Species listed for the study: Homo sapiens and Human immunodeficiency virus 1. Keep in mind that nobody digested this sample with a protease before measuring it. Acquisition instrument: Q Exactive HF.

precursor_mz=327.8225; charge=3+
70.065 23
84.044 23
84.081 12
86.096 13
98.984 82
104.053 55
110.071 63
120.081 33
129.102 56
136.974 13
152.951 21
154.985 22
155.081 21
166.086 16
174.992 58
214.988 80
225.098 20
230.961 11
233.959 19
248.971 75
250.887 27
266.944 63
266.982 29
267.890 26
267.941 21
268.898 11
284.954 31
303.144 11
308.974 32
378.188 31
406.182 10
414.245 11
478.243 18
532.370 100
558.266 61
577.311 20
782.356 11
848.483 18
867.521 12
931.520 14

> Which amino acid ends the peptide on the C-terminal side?
Phenylalanine, F.

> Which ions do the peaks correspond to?
m/z 110.07: imm. H
m/z 558.27: y5
m/z 120.08: imm. F
m/z 84.04: imm. Q-NH3
m/z 70.07: imm. P
m/z 166.09: y1
m/z 303.14: y2
m/z 782.36: y7
m/z 406.18: b4-H2O

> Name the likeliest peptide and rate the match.
QASHPSAHF
How sure: confident
Also possible: n/a

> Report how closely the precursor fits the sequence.
The expected m/z is 327.8228, making the error -0.8 ppm.

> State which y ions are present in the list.
y1, y2, y5 and y7.